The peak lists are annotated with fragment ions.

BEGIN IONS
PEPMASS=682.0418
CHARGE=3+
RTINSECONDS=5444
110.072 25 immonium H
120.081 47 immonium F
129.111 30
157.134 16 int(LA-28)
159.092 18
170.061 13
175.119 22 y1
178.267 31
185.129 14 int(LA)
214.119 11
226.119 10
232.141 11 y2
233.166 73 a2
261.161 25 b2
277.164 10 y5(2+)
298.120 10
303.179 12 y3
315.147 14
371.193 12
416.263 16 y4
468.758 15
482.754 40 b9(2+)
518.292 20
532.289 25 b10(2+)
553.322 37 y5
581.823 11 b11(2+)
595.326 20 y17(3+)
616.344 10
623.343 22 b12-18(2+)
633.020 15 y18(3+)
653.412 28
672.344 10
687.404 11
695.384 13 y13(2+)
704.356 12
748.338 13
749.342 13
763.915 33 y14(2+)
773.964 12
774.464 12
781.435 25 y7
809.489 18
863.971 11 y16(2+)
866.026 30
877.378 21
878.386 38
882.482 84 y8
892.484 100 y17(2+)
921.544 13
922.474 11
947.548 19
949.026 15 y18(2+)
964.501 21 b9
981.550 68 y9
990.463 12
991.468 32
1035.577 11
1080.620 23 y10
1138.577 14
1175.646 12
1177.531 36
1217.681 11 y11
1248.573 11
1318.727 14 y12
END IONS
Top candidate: FLGSLHATHVVTVEHLAGR
Reliability: possible, 50%
Lower-ranked matches: FIGSLHATHVVTVEHLAGR (possible, 50%)

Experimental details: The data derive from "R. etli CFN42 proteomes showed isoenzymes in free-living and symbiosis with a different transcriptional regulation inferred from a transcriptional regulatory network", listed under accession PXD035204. The analysed material came from Rhizobium etli CFN 42. Sample details: strain: CFN42; material: free-living cells; setting: free-living culture; time: 6 h growth; medium: minimal medium with ammonium chloride and succinate. Proteins were cut into peptides with trypsin. Measured on LTQ (HCD).